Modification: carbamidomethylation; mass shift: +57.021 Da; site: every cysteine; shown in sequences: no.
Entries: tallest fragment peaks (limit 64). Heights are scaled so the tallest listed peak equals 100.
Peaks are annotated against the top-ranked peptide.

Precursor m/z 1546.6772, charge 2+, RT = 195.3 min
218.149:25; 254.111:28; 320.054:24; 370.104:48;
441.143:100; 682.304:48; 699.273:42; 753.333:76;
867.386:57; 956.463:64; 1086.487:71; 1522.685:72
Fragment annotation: {"218.15": "y2", "682.30": "y6", "753.33": "y7", "867.39": "y8"}
Ranking:
  ITTSEDGEFSYLEVFDSSFANAGDYEAK	60%
Neutral mass: 3091.340 Da

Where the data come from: This sample is of Schistosoma mansoni origin. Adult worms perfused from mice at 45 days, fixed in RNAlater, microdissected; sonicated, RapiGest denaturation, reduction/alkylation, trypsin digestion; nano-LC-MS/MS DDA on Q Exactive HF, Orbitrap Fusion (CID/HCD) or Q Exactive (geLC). Sample details: material: male posterior third (back end); time: adult, 45 days after mouse infection; sex: male. Digest: trypsin.